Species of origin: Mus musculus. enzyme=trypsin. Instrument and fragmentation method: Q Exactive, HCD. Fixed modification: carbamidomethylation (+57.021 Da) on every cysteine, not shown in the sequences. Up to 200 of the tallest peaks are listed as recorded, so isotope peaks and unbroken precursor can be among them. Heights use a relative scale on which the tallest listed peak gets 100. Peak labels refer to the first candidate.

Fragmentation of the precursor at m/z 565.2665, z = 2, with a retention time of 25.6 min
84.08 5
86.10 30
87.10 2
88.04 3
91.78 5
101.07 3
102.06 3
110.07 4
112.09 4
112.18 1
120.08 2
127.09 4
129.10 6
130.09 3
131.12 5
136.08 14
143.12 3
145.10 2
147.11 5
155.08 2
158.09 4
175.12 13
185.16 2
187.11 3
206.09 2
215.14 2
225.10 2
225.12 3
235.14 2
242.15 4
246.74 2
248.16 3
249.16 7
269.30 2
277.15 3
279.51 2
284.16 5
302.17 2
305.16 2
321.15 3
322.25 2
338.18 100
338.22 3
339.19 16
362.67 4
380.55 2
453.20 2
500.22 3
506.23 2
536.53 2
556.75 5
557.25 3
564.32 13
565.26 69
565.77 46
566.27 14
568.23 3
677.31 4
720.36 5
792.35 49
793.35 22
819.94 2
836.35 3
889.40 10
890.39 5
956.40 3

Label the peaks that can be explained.
86.10: imm L/I
87.10: imm L/I M+1
88.04: imm D
102.06: imm E
112.09: imm R-NH3
136.08: imm Y
158.09: y1-NH3
175.12: y1
249.16: a2
277.15: b2
321.15: y2-NH3
338.18: y2
339.19: y2 M+1
362.67: y5(2+)
453.20: y3
500.22: y7-NH3(2+)
556.75: precursor-NH3(2+)
557.25: precursor-NH3(2+) M+1
565.26: precursor(2+)
565.77: precursor(2+) M+1
566.27: precursor(2+) M+2
568.23: y4
677.31: b5
792.35: b6
793.35: b6 M+1
836.35: y6-NH3

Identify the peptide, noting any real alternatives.
1. LYERDDYR - 0.99

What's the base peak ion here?
You are looking at y2 at m/z 338.18, which corresponds to the last 2 residues (YR), charge 1+.

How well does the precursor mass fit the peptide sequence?
The deviation from the calculated m/z of 565.2673 is -1.4 ppm.

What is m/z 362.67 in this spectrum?
m/z 362.67 is labelled y5(2+), which refers to the last 5 residues (RDDYR), charge 2+.

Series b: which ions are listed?
b2, b5 and b6.